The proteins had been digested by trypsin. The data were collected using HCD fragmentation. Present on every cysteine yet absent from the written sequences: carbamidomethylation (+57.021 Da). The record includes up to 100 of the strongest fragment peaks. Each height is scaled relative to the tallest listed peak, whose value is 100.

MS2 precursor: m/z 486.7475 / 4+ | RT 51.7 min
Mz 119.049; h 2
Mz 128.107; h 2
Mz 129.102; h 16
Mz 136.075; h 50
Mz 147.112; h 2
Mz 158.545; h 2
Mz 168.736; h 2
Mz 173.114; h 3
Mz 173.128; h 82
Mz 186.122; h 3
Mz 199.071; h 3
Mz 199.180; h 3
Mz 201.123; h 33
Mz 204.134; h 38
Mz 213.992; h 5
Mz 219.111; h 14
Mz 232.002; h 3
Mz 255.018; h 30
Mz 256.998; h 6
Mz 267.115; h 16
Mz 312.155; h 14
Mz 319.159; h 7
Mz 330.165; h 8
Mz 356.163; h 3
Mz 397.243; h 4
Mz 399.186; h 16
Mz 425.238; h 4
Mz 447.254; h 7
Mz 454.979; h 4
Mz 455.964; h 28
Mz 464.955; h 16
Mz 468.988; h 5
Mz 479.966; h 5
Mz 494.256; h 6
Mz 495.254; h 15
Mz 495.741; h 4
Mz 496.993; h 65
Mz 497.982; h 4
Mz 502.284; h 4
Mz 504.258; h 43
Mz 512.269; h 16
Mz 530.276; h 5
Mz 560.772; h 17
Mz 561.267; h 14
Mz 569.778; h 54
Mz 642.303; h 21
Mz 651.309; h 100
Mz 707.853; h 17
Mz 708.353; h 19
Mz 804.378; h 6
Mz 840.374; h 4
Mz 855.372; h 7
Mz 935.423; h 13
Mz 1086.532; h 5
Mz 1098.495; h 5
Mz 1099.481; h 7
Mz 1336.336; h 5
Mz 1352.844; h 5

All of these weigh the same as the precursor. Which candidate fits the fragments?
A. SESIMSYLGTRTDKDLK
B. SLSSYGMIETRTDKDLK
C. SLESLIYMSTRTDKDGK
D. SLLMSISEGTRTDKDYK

Option C. Tally of matched b and y ions: 1 for A, 2 for B, 11 for C and 2 for D.

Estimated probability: 0.99
Explained peaks:
129.102 → y1-H2O
136.075 → immonium Y
147.112 → y1
173.128 → a2
186.122 → y2-H2O
201.123 → b2
204.134 → y2
312.155 → b3-H2O
319.159 → y3
330.165 → b3
399.186 → b4-H2O
447.254 → y4
495.254 → y9-H2O²⁺
495.741 → y9-NH3²⁺
502.284 → a5
504.258 → y9²⁺
512.269 → b5-H2O
530.276 → b5
560.772 → y10-H2O²⁺
561.267 → y10-NH3²⁺
569.778 → y10²⁺
642.303 → y11-H2O²⁺
651.309 → y11²⁺
707.853 → y12²⁺
708.353 → y12²⁺ 13C